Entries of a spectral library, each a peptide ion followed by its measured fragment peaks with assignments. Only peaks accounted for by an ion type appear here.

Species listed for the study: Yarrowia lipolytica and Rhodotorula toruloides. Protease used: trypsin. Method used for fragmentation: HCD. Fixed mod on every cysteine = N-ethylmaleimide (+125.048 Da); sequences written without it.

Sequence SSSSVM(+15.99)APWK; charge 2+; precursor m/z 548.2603
921.442,92 "y8+"
834.412,48 "y7+"
770.414,9 "y7-CH4SO+"
747.377,37 "y6+"
648.312,52 "y5+"
584.315,8 "y5-CH4SO+"
539.255,29 "p-H2O++"
501.277,15 "y4+"
461.224,16 "y8++"
452.218,28 "y8-H2O++"
430.243,26 "y3+"
417.711,8 "y7++"
374.194,9 "y6++"
333.190,8 "y2+"
331.123,11 "b4-H2O+"
244.091,19 "b3-H2O+"
175.070,34 "b2+"
159.090,30 "immonium W"
157.059,11 "b2-H2O+"
147.111,100 "y1+"
147.075,38 "a2+"
130.085,46 "y1-NH3+"
129.101,36 "y1-H2O+"
Certainty: high, 99%

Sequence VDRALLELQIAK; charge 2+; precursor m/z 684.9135
1222.718,51 "b11+"
1194.717,13 "a11+"
1151.684,57 "b10+"
1123.685,28 "a10+"
1038.596,100 "b9+"
998.630,10 "y9+"
910.540,29 "b8+"
797.451,50 "b7+"
676.401,12 "p-NH3++"
668.404,12 "b6+"
577.867,57 "y10++"
572.373,14 "y5+"
519.803,43 "b9++"
459.294,10 "y4+"
455.768,9 "b8++"
371.201,8 "b3+"
331.232,18 "y3+"
243.133,26 "internal LE"
218.149,49 "y2+"
215.138,19 "internal LE-CO"
200.139,9 "y2-H2O+"
147.112,39 "y1+"
130.085,7 "y1-NH3+"
129.101,25 "y1-H2O+"
Certainty: high, 99%

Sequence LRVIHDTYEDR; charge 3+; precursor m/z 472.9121
798.327,83 "y6+"
780.314,8 "y6-H2O+"
734.434,7 "b6+"
716.417,6 "b6-H2O+"
683.299,67 "y5+"
643.813,6 "y10-NH3++"
621.810,11 "b10++"
619.405,18 "b5+"
612.801,4 "b10-H2O++"
582.252,56 "y4+"
574.270,5 "y9++"
565.761,4 "y9-NH3++"
564.296,8 "b9++"
499.774,6 "b8++"
490.768,5 "b8-H2O++"
482.345,68 "b4+"
468.197,14 "y7++"
466.909,100 "p-H2O+++"
459.187,5 "y7-H2O++"
454.349,18 "a4+"
419.188,24 "y3+"
418.243,33 "b7++"
409.238,14 "b7-H2O++"
369.260,11 "b3+"
367.718,87 "b6++"
358.718,7 "b6-H2O++"
310.205,56 "b5++"
290.145,21 "y2+"
270.192,8 "b2+"
253.167,5 "b2-NH3+"
253.092,8 "internal HD"
175.118,25 "y1+"
136.075,8 "immonium Y"
110.070,47 "immonium H"
Certainty: high, 99%

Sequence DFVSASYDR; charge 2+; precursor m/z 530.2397
797.378,46 "y7+"
779.368,2 "y7-H2O+"
698.309,100 "y6+"
680.298,4 "y6-H2O+"
611.278,20 "y5+"
540.241,15 "y4+"
502.229,2 "b5-H2O+"
453.209,4 "y3+"
449.202,2 "b4+"
431.191,2 "b4-H2O+"
390.186,2 "y7-H2O++"
362.171,8 "b3+"
263.102,46 "b2+"
258.144,7 "internal VSA"
240.133,2 "internal VSA-H2O"
235.107,63 "a2+"
187.107,3 "internal VS"
175.118,7 "y1+"
136.075,2 "immonium Y"
120.080,4 "immonium F"
Certainty: high, 99%

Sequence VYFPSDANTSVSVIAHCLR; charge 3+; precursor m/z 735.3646
1424.720,3 "y12+"
1310.680,4 "y11+"
1209.637,5 "y10+"
1122.607,4 "y9+"
1053.011,4 "y18++"
1023.541,12 "y8+"
971.478,39 "y17++"
962.977,2 "y17-NH3++"
936.520,2 "y7+"
897.943,100 "y16++"
889.428,6 "y16-NH3++"
888.931,4 "y16-H2O++"
849.417,12 "y15++"
837.439,9 "y6+"
805.903,6 "y14++"
748.386,5 "y13++"
724.357,11 "y5+"
712.867,2 "y12++"
653.322,5 "y4+"
647.989,42 "y17+++"
636.297,1 "y4-NH3+"
598.966,34 "y16+++"
516.257,2 "y3+"
485.201,2 "internal PSDAN"
419.228,1 "y6++"
410.208,3 "b3+"
371.156,2 "internal PSDA"
300.120,2 "internal PSD"
263.139,35 "b2+"
245.127,1 "b2-H2O+"
235.144,28 "a2+"
175.118,1 "y1+"
136.075,10 "immonium Y"
120.080,7 "immonium F"
Certainty: high, 99%